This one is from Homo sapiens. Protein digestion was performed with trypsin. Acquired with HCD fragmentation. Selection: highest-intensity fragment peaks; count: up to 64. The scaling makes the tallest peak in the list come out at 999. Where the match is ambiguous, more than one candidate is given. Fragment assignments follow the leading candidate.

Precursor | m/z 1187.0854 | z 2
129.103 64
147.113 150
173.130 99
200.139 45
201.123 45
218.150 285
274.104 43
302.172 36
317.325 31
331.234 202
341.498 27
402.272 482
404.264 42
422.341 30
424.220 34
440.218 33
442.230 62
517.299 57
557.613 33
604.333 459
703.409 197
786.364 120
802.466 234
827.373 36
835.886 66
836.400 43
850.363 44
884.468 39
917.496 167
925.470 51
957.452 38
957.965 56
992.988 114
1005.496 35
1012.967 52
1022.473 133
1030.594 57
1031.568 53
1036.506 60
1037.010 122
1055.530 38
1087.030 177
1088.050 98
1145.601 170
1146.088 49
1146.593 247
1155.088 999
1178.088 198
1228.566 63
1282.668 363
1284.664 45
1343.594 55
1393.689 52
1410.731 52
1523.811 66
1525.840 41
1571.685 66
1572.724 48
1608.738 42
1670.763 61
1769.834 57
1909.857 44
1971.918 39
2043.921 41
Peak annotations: 129.103 [y1-H2O+] | 147.113 [y1+] | 173.130 [a2+] | 200.139 [y2-H2O+] | 201.123 [b2+] | 218.150 [y2+] | 274.104 [internal SDA] | 302.172 [b3+] | 331.234 [y3+] | 402.272 [y4+] | 442.230 [b5-H2O+] | 517.299 [y5+] | 604.333 [y6+] | 703.409 [y7+] | 786.364 [b14++] | 802.466 [y8+] | 827.373 [b15-NH3++] | 835.886 [b15++] | 850.363 [b8+] | 917.496 [y9+] | 992.988 [y18++] | 1012.967 [b19-H2O++] | 1030.594 [y10+] | 1036.506 [y19++] | 1037.010 [y19++ 13C] | 1087.030 [y20++] | 1145.601 [y11+] | 1155.088 [precursor-CH4SO++] | 1178.088 [precursor-H2O++] | 1228.566 [b11+] | 1282.668 [y12+] | 1343.594 [b12+] | 1393.689 [y13-NH3+] | 1410.731 [y13+] | 1523.811 [y14+] | 1571.685 [b14+] | 1670.763 [b15+] | 1769.834 [b16+] | 1971.918 [b18+]
Peptide: SITSAM(ox)NELQHDLDVVSDALAK 0.99
Mods: oxidation on M6
Chemical formula: C99H165N27O38S
Explained intensity: 81%
Taxon: Homo sapiens
Observed mass: 2372.156 Da